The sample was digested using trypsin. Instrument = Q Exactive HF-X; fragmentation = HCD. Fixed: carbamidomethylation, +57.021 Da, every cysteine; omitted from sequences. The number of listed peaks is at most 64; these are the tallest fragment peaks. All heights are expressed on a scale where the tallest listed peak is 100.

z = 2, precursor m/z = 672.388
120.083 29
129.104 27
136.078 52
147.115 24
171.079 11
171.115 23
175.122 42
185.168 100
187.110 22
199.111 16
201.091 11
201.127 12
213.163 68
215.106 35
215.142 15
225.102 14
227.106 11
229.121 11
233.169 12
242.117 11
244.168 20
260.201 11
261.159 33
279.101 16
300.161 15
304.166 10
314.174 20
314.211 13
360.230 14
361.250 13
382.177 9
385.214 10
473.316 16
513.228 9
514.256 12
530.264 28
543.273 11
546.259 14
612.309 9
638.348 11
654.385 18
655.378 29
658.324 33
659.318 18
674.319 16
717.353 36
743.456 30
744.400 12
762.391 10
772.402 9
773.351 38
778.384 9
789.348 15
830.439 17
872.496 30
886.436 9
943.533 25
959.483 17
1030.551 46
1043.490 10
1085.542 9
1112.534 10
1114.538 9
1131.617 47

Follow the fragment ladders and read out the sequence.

A neutral mass of 1342.761 Da follows from the precursor at m/z 672.388 with charge 2+.

y fragments, read from the C-terminus, starting with one water and one proton (19.018):
y1 147.115: +128.097 = K
y2 261.159: +114.044 = N
y3 360.230: +99.071 = V
y4 473.316: +113.086 = L/I
y ion 743.456: +270.140 = maybe N + R; order not shown
y ion 872.496: +129.040 = E
y ion 943.533: +71.037 = A
y ion 1131.617: +188.084 = maybe S + T; order not shown
Between the last y ion and the whole peptide (MH+): 212.15 = maybe L/I + V; order not shown

b series, reading in from the N-terminus, initial value a proton (1.007):
b2 213.163: +212.156 = maybe L/I + V; order not shown
b3 314.211: +101.048 = T

Between the cleavages of b 314.211 and y 943.533, by the precursor mass: 87.03 = S

Result: [gap 212.156]TSAE[gap 270.140]LVNK, incomplete where a mass is shown. Any L could be I.

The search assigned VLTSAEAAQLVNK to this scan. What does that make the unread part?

Gap 212.156 -> VL (212.152)
Gap 270.140 -> AAQ (270.133)
Calculated mass 1342.746 Da; observed 1342.761 Da.

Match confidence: 99%
Identified fragments: y1 +K 147.115; y2 +N 261.159; y3 +V 360.230; y4 +L 473.316; y7 +AAQ 743.456; y8 +E 872.496; y9 +A 943.533; y11 +TS 1131.617; b2 +VL 213.163; b3 +T 314.211; y1-H2O 129.104; a2 185.168